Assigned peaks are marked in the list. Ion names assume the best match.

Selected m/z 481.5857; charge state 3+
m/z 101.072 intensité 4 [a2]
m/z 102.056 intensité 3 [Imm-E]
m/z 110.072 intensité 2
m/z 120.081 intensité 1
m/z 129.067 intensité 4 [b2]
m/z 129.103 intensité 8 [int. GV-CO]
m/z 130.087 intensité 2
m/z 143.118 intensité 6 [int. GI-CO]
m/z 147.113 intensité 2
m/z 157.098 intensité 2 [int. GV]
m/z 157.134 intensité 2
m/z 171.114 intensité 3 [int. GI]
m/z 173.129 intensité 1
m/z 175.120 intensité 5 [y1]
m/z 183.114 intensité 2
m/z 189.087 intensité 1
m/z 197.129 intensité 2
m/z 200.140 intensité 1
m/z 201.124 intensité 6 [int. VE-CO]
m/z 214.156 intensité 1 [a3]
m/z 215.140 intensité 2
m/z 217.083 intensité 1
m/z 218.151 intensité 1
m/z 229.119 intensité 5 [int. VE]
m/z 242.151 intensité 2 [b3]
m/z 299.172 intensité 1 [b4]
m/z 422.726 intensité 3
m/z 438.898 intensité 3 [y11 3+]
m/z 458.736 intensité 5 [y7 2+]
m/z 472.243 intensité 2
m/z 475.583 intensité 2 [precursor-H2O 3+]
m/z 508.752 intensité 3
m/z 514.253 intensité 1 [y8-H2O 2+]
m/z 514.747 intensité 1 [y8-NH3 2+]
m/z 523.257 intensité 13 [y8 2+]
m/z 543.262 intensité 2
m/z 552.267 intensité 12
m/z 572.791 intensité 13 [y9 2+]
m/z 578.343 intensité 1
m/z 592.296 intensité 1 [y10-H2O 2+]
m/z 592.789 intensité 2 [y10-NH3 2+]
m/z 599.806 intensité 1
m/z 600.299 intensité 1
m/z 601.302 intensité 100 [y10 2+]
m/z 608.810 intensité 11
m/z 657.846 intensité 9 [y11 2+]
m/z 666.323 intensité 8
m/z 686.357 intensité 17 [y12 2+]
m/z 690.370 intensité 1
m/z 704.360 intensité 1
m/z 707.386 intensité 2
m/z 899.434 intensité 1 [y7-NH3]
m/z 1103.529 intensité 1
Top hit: AGIGVENVEENRR (confidence 0.99)
Modified residues: none; Formula: C58H99N21O22; Mass error: +5.5 ppm; Explained intensity: 75%; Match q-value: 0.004; Order not fixed by the main ion series: N7-R12

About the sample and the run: Digest: trypsin. MS2 spectra: HCD, acquired on Q Exactive.